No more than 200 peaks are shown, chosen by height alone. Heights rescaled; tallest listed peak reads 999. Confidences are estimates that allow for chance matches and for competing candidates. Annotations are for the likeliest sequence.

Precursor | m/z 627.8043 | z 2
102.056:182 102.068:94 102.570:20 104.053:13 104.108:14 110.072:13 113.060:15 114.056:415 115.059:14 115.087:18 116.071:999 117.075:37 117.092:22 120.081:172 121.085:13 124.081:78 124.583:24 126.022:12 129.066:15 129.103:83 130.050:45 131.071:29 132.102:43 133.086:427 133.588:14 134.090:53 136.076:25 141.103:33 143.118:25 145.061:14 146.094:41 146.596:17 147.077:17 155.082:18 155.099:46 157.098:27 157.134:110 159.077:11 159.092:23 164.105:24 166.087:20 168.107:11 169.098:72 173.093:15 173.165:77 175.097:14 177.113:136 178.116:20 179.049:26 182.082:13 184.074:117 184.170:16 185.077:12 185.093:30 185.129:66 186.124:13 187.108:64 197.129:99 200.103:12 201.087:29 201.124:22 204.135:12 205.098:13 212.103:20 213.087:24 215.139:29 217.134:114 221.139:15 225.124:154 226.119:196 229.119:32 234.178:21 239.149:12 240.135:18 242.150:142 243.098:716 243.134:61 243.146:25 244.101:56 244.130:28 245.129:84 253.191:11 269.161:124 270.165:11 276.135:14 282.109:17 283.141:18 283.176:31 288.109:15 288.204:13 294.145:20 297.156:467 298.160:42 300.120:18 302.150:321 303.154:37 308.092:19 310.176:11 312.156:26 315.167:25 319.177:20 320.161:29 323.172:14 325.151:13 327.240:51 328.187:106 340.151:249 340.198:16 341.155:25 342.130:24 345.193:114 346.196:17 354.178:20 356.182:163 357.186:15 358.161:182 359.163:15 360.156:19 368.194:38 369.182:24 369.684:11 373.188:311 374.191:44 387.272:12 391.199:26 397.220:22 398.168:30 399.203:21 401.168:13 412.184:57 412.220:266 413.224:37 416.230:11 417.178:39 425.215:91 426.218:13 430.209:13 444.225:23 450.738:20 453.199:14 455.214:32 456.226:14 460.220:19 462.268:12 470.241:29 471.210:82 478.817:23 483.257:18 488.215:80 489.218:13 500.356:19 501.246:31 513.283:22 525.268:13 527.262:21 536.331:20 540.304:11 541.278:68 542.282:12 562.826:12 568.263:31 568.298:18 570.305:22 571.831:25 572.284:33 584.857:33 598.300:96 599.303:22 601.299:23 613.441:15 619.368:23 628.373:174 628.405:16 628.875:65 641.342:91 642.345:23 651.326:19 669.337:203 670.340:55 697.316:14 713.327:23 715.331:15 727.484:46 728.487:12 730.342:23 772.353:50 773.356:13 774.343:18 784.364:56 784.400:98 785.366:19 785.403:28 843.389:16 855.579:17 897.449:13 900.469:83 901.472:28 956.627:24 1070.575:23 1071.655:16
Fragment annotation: y1 +P = 116.071, y2 +A = 187.108, y3 +G = 244.130, y4 +A = 315.167, y5 +P = 412.220, y6 +A = 483.257, y9 +PFG = 784.400, b1 +[Acetyl]-A = 114.056, b2 +E = 243.098, b3 +L = 356.182, b4 +D = 471.210, b5 +P = 568.263, b6 +F = 715.331, b7 +G = 772.353, b8 +A = 843.389, y2-H2O = 169.098, y3-H2O = 226.119, y4-H2O = 297.156, b4-H2O = 453.199, b6-H2O = 697.316, a3 = 328.187, internal AGA = 200.103, internal APA = 240.135, internal FGA = 276.135, internal PFG = 302.150, internal ELD-H2O = 340.151, internal ELD = 358.161, internal DPF = 360.156, internal PFGA = 373.188, internal DPFG = 417.178, internal ELDP = 455.214, internal PFGAP = 470.241, internal PFGAPA = 541.278, Imm-E = 102.056, Imm-F = 120.081, b1 iso1 = 115.059, y1 iso1 = 117.075, Imm-F iso1 = 121.085, b2 iso1 = 244.101, y4-H2O iso1 = 298.160, internal PFG iso1 = 303.154, internal ELD-H2O iso1 = 341.155, b3 iso1 = 357.186, internal ELD iso1 = 359.163, internal PFGA iso1 = 374.191, y5 iso1 = 413.224, internal PFGAPA iso1 = 542.282, b7 iso1 = 773.356, y9 iso1 = 785.403
Leading candidate: [Acetyl]-AELDPFGAPAGAP
Estimated confidence: 99%
Theoretical neutral mass: 1253.5928 Da
Protein: Clathrin light chain A (Clta, O08585)
Species: Mus musculus
Probably mixed in: SPDTKNLLVRL, charge 2, m/z 628.37; its peaks: y1 = 132.102, b2 = 185.093, y2 = 288.204, b3 = 300.120, y3 = 387.272, b4 = 401.168, y4 = 500.356, y5 = 613.441, y6 = 727.484, y7 = 855.579, y8 = 956.627, y9 = 1071.655

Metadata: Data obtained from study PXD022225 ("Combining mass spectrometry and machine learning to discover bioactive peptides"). Species sampled: Mus musculus. The analysis was done without digesting the sample with a protease. Precursors were fragmented using HCD.